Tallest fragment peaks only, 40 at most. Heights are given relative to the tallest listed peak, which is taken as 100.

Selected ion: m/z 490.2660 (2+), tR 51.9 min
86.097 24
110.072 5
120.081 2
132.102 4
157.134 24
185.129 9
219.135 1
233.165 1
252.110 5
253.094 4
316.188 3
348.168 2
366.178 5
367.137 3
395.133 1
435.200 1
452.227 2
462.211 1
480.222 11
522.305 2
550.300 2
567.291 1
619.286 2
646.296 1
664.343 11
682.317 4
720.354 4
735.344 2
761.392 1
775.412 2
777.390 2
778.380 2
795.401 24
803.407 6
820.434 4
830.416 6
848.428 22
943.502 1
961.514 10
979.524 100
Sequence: AILDHNPSI
Reliability: 0.99
Competing matches: none found
Molecular formula: C43H70N12O14
Calculated mass: 978.5134 Da
Error: +4.1 ppm
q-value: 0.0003
Taxon: Homo sapiens
Precursor neutral mass: 978.517 Da
Residues whose order the peaks leave open: A1-I2
Ions assigned:
  86.097 L/I immonium
  110.072 H immonium
  132.102 y1
  157.134 a2
  185.129 b2
  219.135 y2
  252.110 internal HN
  253.094 internal DH
  316.188 y3
  366.178 internal LDH
  367.137 internal DHN
  480.222 internal LDHN
  522.305 a5
  550.300 b5
  567.291 y5
  664.343 b6
  682.317 y6
  761.392 b7
  777.390 y7-H2O
  778.380 y7-NH3
  795.401 y7
  820.434 a8
  830.416 b8-H2O
  848.428 b8
  979.524 p

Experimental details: The biological material was derived from Homo sapiens. The sample: run type: fraction series; strain: SK-N-MC expressing HLA-A*02:01; material: cells; health: Ewing sarcoma; treatment: untreated; extract: HLA class I peptides (bb7.2 immunoprecipitation); fraction: 7. Which protease was used? None; the peptides were measured undigested. Spectra from Orbitrap Fusion.